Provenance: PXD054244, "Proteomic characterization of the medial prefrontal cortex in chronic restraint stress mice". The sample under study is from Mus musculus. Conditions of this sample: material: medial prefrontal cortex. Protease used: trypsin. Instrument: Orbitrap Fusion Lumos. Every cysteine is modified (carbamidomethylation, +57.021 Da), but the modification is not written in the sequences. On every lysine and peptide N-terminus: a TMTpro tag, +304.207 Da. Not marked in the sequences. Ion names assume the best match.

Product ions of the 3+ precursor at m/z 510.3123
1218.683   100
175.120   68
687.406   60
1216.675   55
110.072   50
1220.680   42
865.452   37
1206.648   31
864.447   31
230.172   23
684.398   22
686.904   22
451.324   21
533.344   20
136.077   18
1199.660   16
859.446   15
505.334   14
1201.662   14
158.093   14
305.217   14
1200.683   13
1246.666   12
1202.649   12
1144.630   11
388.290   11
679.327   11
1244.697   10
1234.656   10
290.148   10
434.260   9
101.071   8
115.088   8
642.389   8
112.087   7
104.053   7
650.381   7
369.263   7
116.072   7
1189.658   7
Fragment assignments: Q immonium 101.071; M immonium 104.053; R-NH3 immonium 112.087; y1-NH3 158.093; y1 175.120; intact tag 305.217; b1++ 369.263; b6++ 642.389; y6 679.327
Call: KLSQMSAR
Reliability: 99%
Other possibilities: none found
Elemental formula: C53[13C]14H119N15[15N]4O18S; Calculated mass: 1527.9052 Da; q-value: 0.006; Species: Mus musculus; Precursor neutral mass: 1527.915 Da; Order not shown by the fragments: S3-S6